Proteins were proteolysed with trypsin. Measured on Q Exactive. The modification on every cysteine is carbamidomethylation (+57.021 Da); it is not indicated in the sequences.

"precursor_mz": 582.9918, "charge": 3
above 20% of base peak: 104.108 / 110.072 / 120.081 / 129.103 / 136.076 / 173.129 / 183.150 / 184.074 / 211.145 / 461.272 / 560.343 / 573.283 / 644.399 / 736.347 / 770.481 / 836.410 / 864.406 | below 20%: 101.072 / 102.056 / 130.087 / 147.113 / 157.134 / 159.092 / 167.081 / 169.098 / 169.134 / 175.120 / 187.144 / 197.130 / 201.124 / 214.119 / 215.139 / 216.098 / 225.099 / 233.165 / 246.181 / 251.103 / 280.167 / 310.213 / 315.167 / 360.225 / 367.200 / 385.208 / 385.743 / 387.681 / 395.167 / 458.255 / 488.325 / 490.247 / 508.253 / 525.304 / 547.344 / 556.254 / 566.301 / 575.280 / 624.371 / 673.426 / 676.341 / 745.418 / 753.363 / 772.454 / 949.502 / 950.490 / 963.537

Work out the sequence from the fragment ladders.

The precursor ion (m/z 582.9918, charge 3+) has a neutral mass of 1745.954 Da.

y series, read from the C-terminus, starting from water plus a proton (19.018):
y1 147.113: +128.095 = K
y2 246.181: +99.068 = V
y3 360.225: +114.044 = N
y4 461.272: +101.047 = T
y5 560.343: +99.071 = V
y6 673.426: +113.083 = L/I
y7 770.481: +97.055 = P
Intact peptide (MH+) less the final y ion: 976.48 = a gap of unknown composition

Stepping through the b ions from the N-terminus, beginning from a proton (1.007):
b? 458.255: +457.248 = a gap of unknown composition
b? 573.283: +115.028 = D
b? 736.347: +163.064 = Y
b? 864.406: +128.059 = Q

Joining the ladders at b 864.406 and y 770.481: 113.08 = L/I

Partial sequence: {457.248}DYQLPLVTNVK. Each L may be isoleucine.

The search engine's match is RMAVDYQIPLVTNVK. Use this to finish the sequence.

RMAV weighs 457.247, for the gap of 457.248.
The whole peptide comes to 1745.950 Da, against 1745.954 measured.

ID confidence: 99%
Peak assignments: 147.113 -> y1 | 246.181 -> y2 | 360.225 -> y3 | 461.272 -> y4 | 560.343 -> y5 | 673.426 -> y6 | 770.481 -> y7 | 385.743 -> y7++ | 458.255 -> b4 | 573.283 -> b5 | 736.347 -> b6 | 864.406 -> b7 | 129.103 -> y1-H2O | 130.087 -> y1-NH3 | 556.254 -> b5-NH3 | 836.410 -> a7 | 310.213 -> int PLV | 315.167 -> int VTN | 525.304 -> int PLVTN | 624.371 -> int PLVTNV | 101.072 -> Imm-Q | 136.076 -> Imm-Y